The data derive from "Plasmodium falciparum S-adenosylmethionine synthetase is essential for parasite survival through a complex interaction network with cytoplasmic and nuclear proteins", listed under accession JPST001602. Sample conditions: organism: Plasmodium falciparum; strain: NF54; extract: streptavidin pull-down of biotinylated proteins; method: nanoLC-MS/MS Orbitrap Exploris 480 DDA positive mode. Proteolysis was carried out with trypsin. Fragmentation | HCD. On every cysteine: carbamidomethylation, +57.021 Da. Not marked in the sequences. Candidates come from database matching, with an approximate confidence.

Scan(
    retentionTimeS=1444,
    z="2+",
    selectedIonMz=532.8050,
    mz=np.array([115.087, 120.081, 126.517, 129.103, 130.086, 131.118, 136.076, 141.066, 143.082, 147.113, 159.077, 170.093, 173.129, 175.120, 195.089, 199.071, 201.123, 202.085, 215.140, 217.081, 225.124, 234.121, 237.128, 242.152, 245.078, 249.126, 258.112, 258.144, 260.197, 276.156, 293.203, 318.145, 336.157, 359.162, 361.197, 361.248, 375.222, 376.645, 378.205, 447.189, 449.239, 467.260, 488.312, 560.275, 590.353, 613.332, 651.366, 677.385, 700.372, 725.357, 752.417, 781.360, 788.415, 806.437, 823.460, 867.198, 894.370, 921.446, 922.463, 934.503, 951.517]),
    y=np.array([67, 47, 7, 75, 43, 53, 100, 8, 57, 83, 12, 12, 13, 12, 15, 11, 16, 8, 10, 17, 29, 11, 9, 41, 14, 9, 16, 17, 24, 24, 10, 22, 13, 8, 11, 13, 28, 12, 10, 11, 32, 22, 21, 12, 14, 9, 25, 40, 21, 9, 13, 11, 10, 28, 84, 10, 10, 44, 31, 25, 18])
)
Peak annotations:
147.113	y(1) +K
276.156	y(2) +E
375.222	y(3) +V
488.312	y(4) +L
651.366	y(5) +Y
752.417	y(6) +T
823.460	y(7) +A
951.517	y(8) +Q
242.152	b(2) +IQ
129.103	y(1)-H2O
130.086	y(1)-NH3
258.144	y(2)-H2O
806.437	y(7)-NH3
934.503	y(8)-NH3
467.260	y(8)-H2O 2+
225.124	b(2)-NH3
560.275	b(5)-NH3
318.145	int. ATY-H2O
336.157	int. ATY
378.205	int. TYL
449.239	int. ATYL
136.076	imm. Y
What it could be: {"IQATYLVEK": "high"}
Calculated mass: 1063.5914 Da | Precursor mass error: +3.8 ppm | Intensity explained: 51% | Cleavages seen: 8 of 8 | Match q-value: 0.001 | Observed mass: 1063.595 Da | Peptide ends: one end was not made by the enzyme